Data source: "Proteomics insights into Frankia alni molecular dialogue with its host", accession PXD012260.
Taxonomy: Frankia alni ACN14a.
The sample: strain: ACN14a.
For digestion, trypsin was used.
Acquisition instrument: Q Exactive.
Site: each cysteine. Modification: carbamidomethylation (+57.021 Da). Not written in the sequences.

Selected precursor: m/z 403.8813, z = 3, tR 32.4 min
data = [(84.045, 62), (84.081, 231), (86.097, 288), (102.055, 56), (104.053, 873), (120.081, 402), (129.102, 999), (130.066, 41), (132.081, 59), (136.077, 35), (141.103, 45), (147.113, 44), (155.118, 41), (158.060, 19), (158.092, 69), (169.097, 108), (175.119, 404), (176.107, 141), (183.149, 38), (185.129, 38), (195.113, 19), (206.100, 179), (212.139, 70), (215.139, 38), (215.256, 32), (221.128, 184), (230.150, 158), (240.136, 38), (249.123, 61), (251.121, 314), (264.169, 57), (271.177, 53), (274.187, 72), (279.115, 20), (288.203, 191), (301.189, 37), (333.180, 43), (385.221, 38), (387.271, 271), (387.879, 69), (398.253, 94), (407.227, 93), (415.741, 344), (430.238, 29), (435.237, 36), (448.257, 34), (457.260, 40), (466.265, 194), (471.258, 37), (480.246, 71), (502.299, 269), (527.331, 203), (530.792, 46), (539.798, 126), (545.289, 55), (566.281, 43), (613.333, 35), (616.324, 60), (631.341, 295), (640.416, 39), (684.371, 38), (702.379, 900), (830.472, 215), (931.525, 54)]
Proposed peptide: MFTKAEDVLR
Confidence in the match: 0.99
Alternatives: n/a
Formula: C53H88N14O16S
Calculated mass: 1208.6223 Da
Matched intensity: 69%
Bond coverage: 9 of 9
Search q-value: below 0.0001
Measured neutral mass: 1208.622 Da
What each peak is:
imm. E-H2O	84.045
imm. K-NH3	84.081
imm. L/I	86.097
imm. E	102.055
imm. M	104.053
imm. F	120.081
y_1-NH3	158.092
y_1	175.119
internal-TK-H2O	212.139
internal-FT-CO	221.128
internal-TK	230.150
internal-FT	249.123
a_2	251.121
y_2-NH3	271.177
b_2	279.115
y_2	288.203
internal-TKA	301.189
y_3	387.271
y_7-NH3²⁺	407.227
y_7²⁺	415.741
internal-FTKA	448.257
y_8-H2O²⁺	457.260
y_8²⁺	466.265
y_4	502.299
y_9-H2O²⁺	530.792
y_9²⁺	539.798
y_5-H2O	613.333
y_5	631.341
y_6-H2O	684.371
y_6	702.379
y_7	830.472
y_8	931.525